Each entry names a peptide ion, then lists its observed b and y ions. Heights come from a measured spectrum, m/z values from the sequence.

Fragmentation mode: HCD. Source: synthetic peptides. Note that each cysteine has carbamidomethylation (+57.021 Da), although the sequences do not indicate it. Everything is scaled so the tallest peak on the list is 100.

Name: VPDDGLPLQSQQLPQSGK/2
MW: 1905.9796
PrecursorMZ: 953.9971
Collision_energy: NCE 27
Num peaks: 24
147.11 3 y1
197.13 5 b2
204.13 6 y2
291.17 15 y3
312.16 6 b3
419.22 3 y4
427.18 7 b4
484.20 9 b5
516.28 100 y5
597.29 62 b6
629.36 18 y6
655.86 19 y12++
757.42 4 y7
807.42 6 b8
885.48 6 y8
904.46 21 y17++
935.48 11 b9
972.51 20 y9
1100.57 12 y10
1213.65 4 y11
1278.63 4 b12
1310.71 99 y12
1391.72 20 b13
1480.81 5 y14

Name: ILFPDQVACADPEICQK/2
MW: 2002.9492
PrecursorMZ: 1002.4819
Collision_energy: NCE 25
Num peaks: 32
147.11 1 y1
227.18 15 b2
275.17 2 y2
374.24 5 b3
435.20 13 y3
471.30 1 b4
548.29 3 y4
586.32 1 b5
677.33 1 y5
709.82 2 y12++
714.38 3 b6
774.38 33 y6
813.45 10 b7
815.86 100 y14++
884.49 4 b8
889.40 81 y15++
889.41 81 y7
945.94 2 y16++
960.45 8 y8
1044.52 2 b9
1115.56 2 b10
1120.48 14 y9
1191.51 28 y10
1230.58 7 b11
1290.58 8 y11
1418.64 3 y12
1456.68 1 b13
1533.67 2 y13
1569.76 2 b14
1630.72 16 y14
1729.79 1 b15
1777.79 2 y15

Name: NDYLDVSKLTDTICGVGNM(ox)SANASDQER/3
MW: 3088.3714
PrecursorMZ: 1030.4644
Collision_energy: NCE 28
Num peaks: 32
175.12 49 y1
230.08 46 b2
304.16 14 y2
393.14 100 b3
432.22 40 y3
506.22 15 b4
547.25 28 y4
562.74 11 y10++
621.25 27 b5
634.28 69 y5
683.33 20 b12++
697.80 8 y13++
705.32 53 y6
720.32 25 b6
726.31 10 y14++
806.33 11 y15++
819.36 74 y7
890.40 48 y8
935.45 10 b8
977.43 88 y9
1048.53 27 b9
1124.46 18 y10
1149.58 17 b10
1238.51 19 y11
1264.61 11 b11
1292.58 10 y24++
1295.53 74 y12
1365.65 14 b12
1394.60 9 y13
1451.62 15 y14
1478.74 9 b13
1611.65 12 y15

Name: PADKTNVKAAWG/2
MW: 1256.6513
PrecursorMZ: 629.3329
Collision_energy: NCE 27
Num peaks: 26
169.10 12 b2
262.12 41 y2
284.12 22 b3
333.16 5 y3
404.19 3 y4
412.22 20 b4
427.74 6 b8++
463.26 17 b9++
487.77 5 y9++
498.78 52 b10++
513.27 9 b5
532.29 17 y5
545.29 16 y10++
580.81 14 y11++
591.82 100 b11++
627.31 7 b6
631.36 4 y6
726.38 32 b7
745.40 13 y7
846.45 24 y8
854.47 16 b8
925.51 17 b9
974.54 8 y9
996.55 45 b10
1089.57 18 y10
1160.61 6 y11

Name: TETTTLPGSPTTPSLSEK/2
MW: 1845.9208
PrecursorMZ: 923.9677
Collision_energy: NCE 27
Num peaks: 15
147.11 2 y1
332.15 3 b3
363.19 2 y3
534.24 2 b5
600.81 5 y12++
647.32 6 b6
657.35 4 y13++
660.36 15 y6
761.40 2 y7
959.50 12 y9
1046.54 3 y10
1103.56 5 y11
1200.61 100 y12
1313.69 6 y13
1515.79 2 y15